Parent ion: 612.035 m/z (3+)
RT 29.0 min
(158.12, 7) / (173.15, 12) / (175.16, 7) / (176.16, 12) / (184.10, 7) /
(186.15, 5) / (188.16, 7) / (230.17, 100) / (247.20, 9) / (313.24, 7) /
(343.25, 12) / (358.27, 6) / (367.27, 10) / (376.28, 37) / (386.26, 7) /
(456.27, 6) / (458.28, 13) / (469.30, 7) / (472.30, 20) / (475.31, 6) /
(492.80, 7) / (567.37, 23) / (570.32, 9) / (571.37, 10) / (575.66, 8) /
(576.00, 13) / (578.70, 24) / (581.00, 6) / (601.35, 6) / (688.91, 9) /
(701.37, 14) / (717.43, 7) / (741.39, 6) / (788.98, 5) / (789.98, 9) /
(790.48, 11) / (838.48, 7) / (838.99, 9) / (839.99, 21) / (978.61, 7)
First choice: [+229.1629]-K[+100.0160]AGDALSEK[+229.1629]K[+229.1629]
Confidence: 90%
Could also be: nothing close
Modified residues: a TMT 6/10/11-plex tag on the N-terminus, succinylation on K1, a TMT 6/10/11-plex tag on K9 and a TMT 6/10/11-plex tag on K10
Molecular formula: C72[13C]12H143N16[15N]3O25
Calculated mass: 1833.0816 Da
Matched intensity: 43%
Bonds covered: 5 of 9
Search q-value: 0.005
From protein: Nebulin (Neb, A0A571BF58)
Location: 1213-1222
Residues whose order the peaks leave open: A2-D4, A5-L6, S7-E8
Fragment assignments:
230.17	cleaved tag
376.28	y(1)
567.37	y(6)^2
701.37	b(4)
458.28	b(1)
367.27	y(2)^2
688.91	y(9)^2
358.27	y(1)-H2O
475.31	y(4)^2

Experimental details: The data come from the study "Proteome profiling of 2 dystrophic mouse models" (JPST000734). The analysed material came from Mus musculus. Experimental condition: strain: C57BL/6 background; material: tibialis anterior muscle; health: mixed: healthy and Duchenne muscular dystrophy models; time: 16 weeks of age; multiplexed genotypes: wild type, mdx, mdx52 (3 mice each); fraction: IEF fraction 62. The proteins were cleaved with trypsin. Precursors were fragmented using HCD; instrument: Q Exactive.